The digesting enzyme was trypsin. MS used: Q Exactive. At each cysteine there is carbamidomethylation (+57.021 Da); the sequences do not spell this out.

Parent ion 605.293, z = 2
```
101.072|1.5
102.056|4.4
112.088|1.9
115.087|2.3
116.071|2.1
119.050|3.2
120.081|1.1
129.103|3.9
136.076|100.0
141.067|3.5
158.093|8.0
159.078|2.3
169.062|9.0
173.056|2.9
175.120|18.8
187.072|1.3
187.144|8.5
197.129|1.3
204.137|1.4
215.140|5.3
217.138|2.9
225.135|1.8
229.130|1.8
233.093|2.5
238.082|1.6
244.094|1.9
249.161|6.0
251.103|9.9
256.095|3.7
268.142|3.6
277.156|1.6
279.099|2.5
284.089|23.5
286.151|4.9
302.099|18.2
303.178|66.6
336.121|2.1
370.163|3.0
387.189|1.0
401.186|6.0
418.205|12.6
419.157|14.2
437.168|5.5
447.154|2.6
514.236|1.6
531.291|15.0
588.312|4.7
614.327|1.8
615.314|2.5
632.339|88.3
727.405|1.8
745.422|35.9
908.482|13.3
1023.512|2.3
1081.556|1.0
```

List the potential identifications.
* EGDYITLDGAR [secure]

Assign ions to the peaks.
{"imm. Y": 136.076, "y6": 632.339, "y3": 303.178, "y7": 745.422, "b3-H2O": 284.089, "y1": 175.120, "b3": 302.099, "y5": 531.291, "y8": 908.482, "y4": 418.205, "int(DY-CO)": 251.103, "b2-H2O": 169.062, "int(IT-CO)": 187.144, "y1-NH3": 158.093, "int(YI-CO)": 249.161, "int(IT)": 215.140, "y3-NH3": 286.151, "a1": 102.056, "int(GD)": 173.056, "b4-H2O": 447.154, "int(DY)": 279.099, "y6-NH3": 615.314, "a2": 159.078, "y9": 1023.512, "int(GDY)": 336.121, "imm. R-NH3": 112.088, "int(DGA)": 244.094, "y2-NH3": 229.130, "y7-H2O": 727.405, "y6-H2O": 614.327, "int(YI)": 277.156, "b2": 187.072, "int(IT-H2O)": 197.129, "int(TLDG)": 387.189}

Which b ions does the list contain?
b2 and b3.

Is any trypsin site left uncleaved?
Zero.

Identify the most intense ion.
The m/z 136.076 peak is imm. Y, meaning the immonium ion of tyrosine.

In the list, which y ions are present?
y1, y3, y4, y5, y6, y7, y8 and y9.